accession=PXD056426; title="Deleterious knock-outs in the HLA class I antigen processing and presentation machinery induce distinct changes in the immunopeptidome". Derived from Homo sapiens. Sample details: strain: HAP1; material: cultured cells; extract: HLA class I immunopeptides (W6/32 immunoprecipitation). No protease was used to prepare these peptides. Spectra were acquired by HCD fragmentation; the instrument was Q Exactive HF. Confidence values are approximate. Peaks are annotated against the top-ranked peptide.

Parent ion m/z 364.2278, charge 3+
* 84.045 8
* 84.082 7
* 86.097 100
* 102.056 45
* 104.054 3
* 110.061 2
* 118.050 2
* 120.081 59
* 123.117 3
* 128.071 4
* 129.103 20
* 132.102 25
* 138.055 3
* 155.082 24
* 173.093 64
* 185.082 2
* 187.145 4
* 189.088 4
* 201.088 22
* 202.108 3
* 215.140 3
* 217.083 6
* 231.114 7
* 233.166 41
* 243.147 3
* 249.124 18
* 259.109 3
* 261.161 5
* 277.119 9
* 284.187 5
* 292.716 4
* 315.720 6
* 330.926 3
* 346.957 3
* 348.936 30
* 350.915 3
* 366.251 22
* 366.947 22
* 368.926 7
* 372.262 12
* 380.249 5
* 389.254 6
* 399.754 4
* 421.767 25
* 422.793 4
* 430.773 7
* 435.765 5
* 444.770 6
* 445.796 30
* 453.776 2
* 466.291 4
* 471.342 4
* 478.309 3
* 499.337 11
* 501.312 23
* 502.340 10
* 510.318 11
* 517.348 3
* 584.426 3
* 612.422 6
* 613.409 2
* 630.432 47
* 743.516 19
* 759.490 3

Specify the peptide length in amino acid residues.
9 residues long.

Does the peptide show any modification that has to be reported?
No, there is none to report.

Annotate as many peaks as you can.
y1 132.102 | y4 502.340 | y5 630.432 | y5++ 315.720 | y6 743.516 | y6++ 372.262 | y7++ 445.796 | y8++ 510.318 | b2 201.088 | y5-H2O 612.422 | y5-NH3 613.409 | y8-H2O++ 501.312 | a2 173.093 | internal TI-CO 187.145 | internal TI 215.140 | internal FI-CO 233.166 | internal EF-CO 249.124 | internal EF-H2O 259.109 | internal FI 261.161 | internal EF 277.119 | internal FIK 389.254 | internal IKRT 499.337 | immonium E-H2O 84.045 | immonium K-NH3 84.082 | immonium L/I 86.097 | immonium E 102.056 | immonium F 120.081

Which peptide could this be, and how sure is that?
AEFIKRTIL - firm

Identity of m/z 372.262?
For m/z 372.262, the assignment is y6++: the last 6 residues (IKRTIL), charge 2+.

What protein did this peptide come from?
Centromere protein N (CENPN, Q96H22), residues 6 to 14.

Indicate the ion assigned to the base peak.
At m/z 86.097: immonium L/I, corresponding to the immonium ion of leucine or isoleucine.

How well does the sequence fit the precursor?
From the calculated m/z, 364.2255, an error of +6.4 ppm follows.